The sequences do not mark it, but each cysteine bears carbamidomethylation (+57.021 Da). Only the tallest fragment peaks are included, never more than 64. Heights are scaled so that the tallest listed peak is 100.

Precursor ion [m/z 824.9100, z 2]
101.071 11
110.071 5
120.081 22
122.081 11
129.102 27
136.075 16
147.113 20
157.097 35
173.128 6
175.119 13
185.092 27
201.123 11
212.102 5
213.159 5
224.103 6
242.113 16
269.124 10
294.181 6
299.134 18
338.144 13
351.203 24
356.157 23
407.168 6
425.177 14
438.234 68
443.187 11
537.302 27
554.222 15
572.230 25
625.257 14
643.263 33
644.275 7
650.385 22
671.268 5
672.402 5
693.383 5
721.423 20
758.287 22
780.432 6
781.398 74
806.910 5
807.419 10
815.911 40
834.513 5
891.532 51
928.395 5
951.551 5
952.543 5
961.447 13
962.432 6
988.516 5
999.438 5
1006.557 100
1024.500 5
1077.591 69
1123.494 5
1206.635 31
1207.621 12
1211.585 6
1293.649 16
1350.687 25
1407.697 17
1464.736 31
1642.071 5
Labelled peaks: 147.113 = y1 +K | 294.181 = y2 +F | 351.203 = y3 +G | 438.234 = y4 +S | 537.302 = y5 +V | 650.385 = y6 +L | 721.423 = y7 +A | 834.513 = y8 +L | 891.532 = y9 +G | 1006.557 = y10 +N(deam) | 1077.591 = y11 +A | 1206.635 = y12 +E | 1293.649 = y13 +S | 1350.687 = y14 +G | 1407.697 = y15 +G | 1464.736 = y16 +G | 781.398 = y17^2+ +P | 185.092 = b2 +SP | 242.113 = b3 +G | 299.134 = b4 +G | 356.157 = b5 +G | 443.187 = b6 +S | 572.230 = b7 +E | 643.263 = b8 +A | 758.287 = b9 +N(deam) | 928.395 = b11 +GL | 999.438 = b12 +A | 1211.585 = b14 +LV | 129.102 = y1-H2O | 224.103 = b3-H2O | 338.144 = b5-H2O | 425.177 = b6-H2O | 554.222 = b7-H2O | 625.257 = b8-H2O | 157.097 = a2 | 815.911 = prec-H2O^2+ | 212.102 = internal PGG | 213.159 = internal LV | 269.124 = internal PGGG | 120.081 = immonium F
Proposed peptide: SPGGGSEAN(deam)GLALVSGFK
Confidence: near certain, 99%
PTMs: deamidation on N9 | Formula: C71H113N19O26 | Monoisotopic mass: 1647.8104 Da | Share of listed intensity explained: 85% | From protein: Tight junction protein ZO-3 (TJP3, O95049) | Taxon: Homo sapiens | Precursor neutral mass: 1647.805 Da

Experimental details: The sample comes from Homo sapiens. The proteins were cleaved with trypsin. The spectra were recorded with HCD fragmentation.